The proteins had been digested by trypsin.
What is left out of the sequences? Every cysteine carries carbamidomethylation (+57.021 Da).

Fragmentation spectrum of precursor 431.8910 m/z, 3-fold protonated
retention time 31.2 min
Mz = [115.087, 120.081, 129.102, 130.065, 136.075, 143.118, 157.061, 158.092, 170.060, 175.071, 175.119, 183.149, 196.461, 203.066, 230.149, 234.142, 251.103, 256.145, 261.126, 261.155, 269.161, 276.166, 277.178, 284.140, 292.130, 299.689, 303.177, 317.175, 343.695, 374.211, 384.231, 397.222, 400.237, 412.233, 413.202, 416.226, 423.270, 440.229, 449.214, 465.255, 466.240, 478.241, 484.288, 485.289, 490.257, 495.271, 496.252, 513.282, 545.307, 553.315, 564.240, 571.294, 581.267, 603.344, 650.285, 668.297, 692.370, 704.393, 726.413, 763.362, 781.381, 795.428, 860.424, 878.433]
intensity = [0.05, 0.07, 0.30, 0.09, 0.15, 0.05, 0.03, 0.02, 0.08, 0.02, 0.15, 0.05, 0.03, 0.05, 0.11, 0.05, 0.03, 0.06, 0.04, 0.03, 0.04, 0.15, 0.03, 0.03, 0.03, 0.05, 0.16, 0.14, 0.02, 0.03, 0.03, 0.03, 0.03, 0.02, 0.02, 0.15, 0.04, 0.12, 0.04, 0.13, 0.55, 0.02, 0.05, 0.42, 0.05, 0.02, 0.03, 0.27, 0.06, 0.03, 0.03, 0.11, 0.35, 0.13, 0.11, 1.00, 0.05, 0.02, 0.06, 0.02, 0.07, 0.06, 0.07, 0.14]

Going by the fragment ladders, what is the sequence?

At charge 3+, a precursor m/z of 431.8910 gives a neutral mass of 1292.651 Da.

Take water plus a proton (19.018) as the start and read the y series from the C-terminus:
y1 175.119: +156.101 = R
y2 303.177: +128.058 = Q
y3 466.240: +163.063 = Y
y4 581.267: +115.027 = D
y5 668.297: +87.030 = S
y6 781.381: +113.084 = L/I
y7 878.433: +97.052 = P
Delta (MH+ - last y): 415.23 = a gap that this step does not resolve

From the N-terminus, the b series, with one proton (1.007) as its origin:
b2 230.149: +229.142 = tentatively K + T, order unknown
b3 416.226: +186.077 = W
b4 513.282: +97.056 = P

The steps fix [229.142]WPLSDYQR, where a mass stands for residues that they leave open. Read L as L or I.

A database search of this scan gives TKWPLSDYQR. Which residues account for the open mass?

229.142 Da is TK, whose residues add up to 229.143.
Its calculated mass is 1292.651 Da, and the precursor gives 1292.651.

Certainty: 0.99
Identified fragments: [(175.119, "y1 +R"), (303.177, "y2 +Q"), (466.240, "y3 +Y"), (581.267, "y4 +D"), (668.297, "y5 +S"), (781.381, "y6 +L"), (878.433, "y7 +P"), (230.149, "b2 +TK"), (416.226, "b3 +W"), (513.282, "b4 +P"), (496.252, "b8(2+)"), (158.092, "y1-NH3"), (449.214, "y3-NH3"), (564.240, "y4-NH3"), (650.285, "y5-H2O"), (860.424, "y7-H2O"), (495.271, "b4-H2O"), (485.289, "a4"), (175.071, "int(SD-CO)"), (203.066, "int(SD)"), (256.145, "int(WP-CO)"), (284.140, "int(WP)"), (292.130, "int(YQ)"), (397.222, "int(WPL)"), (412.233, "int(KWP)"), (413.202, "int(PLSD)"), (136.075, "immonium Y")]